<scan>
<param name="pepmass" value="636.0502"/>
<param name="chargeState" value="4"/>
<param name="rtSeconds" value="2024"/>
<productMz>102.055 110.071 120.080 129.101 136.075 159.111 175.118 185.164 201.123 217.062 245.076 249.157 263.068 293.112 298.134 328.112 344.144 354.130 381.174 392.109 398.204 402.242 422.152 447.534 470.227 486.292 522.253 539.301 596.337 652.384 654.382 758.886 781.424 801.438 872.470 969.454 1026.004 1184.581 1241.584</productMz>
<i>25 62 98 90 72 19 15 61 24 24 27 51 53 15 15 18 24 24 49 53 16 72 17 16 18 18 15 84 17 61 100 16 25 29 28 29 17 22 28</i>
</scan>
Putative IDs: {"M(ox)DEVIYEEFKGTGNMELHLNR": "high"}
Mods: oxidation on M1
Chemical formula: C109H169N29O37S2
Intensity explained: 58%
Bond coverage: 12 of 20
Protein match: Transcription termination factor Rho (rho, Q9KV50)
Position in protein: 327-347
Annotation: y1 175.118 | y3 402.242 | y4 539.301 | y5 652.384 | y6 781.424 | y10 1184.581 | y11 1241.584 | y13++ 758.886 | y16++ 969.454 | y17++ 1026.004 | b2 263.068 | b3 392.109 | b3-CH4SO 328.112 | internal-DE 245.076 | internal-YE 293.112 | internal-DEV 344.144 | internal-YEE 422.152 | immonium E 102.055 | immonium H 110.071 | immonium F 120.080 | immonium Y 136.075

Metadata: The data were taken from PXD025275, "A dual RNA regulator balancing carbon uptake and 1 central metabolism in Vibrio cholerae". Sample from Vibrio cholerae O1 biovar El Tor str. N16961. Experimental condition: material: cell lysate immunoprecipitate; genotype: wild type with SPA-tagged vcdP over-expression plasmid; treatment: anti-FLAG pull-down; medium: LB; time: mid-log phase. Cleaved with trypsin. Note that the data were acquired on Q Exactive Plus with HCD fragmentation.